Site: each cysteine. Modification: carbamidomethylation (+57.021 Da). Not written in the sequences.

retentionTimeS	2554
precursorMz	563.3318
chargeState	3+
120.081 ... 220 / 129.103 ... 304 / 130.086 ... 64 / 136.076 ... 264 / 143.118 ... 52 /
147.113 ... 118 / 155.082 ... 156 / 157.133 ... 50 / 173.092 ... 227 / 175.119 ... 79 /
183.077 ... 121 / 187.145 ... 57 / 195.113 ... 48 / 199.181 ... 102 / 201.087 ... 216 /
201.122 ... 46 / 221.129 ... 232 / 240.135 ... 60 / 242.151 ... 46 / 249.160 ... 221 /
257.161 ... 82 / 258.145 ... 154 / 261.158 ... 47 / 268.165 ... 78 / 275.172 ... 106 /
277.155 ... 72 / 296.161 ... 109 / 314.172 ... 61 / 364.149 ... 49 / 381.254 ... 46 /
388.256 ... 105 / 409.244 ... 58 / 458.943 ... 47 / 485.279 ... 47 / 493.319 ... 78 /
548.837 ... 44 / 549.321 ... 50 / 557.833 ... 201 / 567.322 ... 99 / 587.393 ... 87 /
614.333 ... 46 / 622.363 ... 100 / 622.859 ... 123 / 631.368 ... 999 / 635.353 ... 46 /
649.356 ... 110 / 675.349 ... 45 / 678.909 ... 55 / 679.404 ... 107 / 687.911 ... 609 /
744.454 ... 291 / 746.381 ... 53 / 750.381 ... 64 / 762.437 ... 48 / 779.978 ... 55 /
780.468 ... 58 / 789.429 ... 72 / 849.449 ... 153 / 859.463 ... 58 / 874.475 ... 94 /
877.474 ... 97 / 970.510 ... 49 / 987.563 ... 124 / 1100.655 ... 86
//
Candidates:
1. EALLFEREIAKLQK | 99%
Modified residues: none
Chemical formula: C77H130N20O22
Calculated mass: 1686.9669 Da
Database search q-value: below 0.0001
Neutral mass: 1686.974 Da
Stretches of unproven order: E6-R7, E8-I9, A10-K11
Fragment matches: 147.11 = y1, 275.17 = y2, 388.26 = y3, 587.39 = y5, 557.83 = y9²⁺, 631.37 = y10²⁺, 687.91 = y11²⁺, 458.94 = y11³⁺, 744.45 = y12²⁺, 779.98 = y13²⁺, 201.09 = b2, 314.17 = b3, 859.46 = b7, 129.10 = y1-H2O, 130.09 = y1-NH3, 257.16 = y2-H2O, 258.15 = y2-NH3, 549.32 = y9-NH3²⁺, 622.36 = y10-H2O²⁺, 622.86 = y10-NH3²⁺, 678.91 = y11-H2O²⁺, 679.40 = y11-NH3²⁺, 183.08 = b2-H2O, 296.16 = b3-H2O, 409.24 = b4-H2O, 762.44 = b13-H2O²⁺, 173.09 = a2, 242.15 = int(LQ), 261.16 = int(LF), 120.08 = F immonium

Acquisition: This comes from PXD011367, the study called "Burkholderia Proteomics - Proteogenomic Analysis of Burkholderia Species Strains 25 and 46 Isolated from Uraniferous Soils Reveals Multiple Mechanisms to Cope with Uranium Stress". The sample is from Burkholderia sp. H5.7(2011). Sample conditions: strain: SRS-46; genome: SAMN08567954; material: cells; treatment: uranyl nitrate; dose: 1000 µM uranium; time: 1 day; medium: 4 M medium with 0.04% yeast extract. enzyme=trypsin. The data come from Q Exactive.